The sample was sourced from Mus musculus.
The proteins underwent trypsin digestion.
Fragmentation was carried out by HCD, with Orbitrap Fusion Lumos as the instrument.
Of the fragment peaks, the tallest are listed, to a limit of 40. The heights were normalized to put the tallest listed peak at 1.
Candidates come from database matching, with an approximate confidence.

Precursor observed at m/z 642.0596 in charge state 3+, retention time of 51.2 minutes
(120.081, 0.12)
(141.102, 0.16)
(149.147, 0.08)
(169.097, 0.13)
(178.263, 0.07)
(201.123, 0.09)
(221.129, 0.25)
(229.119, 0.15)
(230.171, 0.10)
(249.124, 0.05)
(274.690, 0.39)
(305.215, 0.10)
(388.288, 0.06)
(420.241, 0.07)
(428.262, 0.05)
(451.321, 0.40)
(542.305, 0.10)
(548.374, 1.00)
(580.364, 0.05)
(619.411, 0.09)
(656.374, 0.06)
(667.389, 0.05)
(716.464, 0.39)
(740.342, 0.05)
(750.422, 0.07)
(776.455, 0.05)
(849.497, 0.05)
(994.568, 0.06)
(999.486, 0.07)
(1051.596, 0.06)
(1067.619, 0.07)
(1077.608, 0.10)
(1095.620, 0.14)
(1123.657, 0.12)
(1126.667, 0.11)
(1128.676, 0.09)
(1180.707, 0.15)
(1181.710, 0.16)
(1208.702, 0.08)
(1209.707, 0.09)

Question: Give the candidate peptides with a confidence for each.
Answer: LDVTARPIQTLPAPK[TMTpro]
Est. probability: 0.99
Next best: none close

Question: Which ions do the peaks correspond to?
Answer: 451.321 (y1), 548.374 (y2), 274.690 (y2(2+)), 619.411 (y3), 716.464 (y4), 229.119 (b2), 656.374 (b6), 994.568 (b9), 1095.620 (b10), 1208.702 (b11), 1077.608 (b10-H2O), 201.123 (a2), 1067.619 (a10), 1180.707 (a11), 141.102 (int. PA-CO), 169.097 (int. PA), 428.262 (int. VTAR), 305.215 (tag ion), 1181.710 (a11 M+1), 1209.707 (b11 M+1)

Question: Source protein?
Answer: Myotilin (Myot, Q9JIF9), residues 436 to 450.

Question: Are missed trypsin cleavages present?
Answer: Zero missed sites.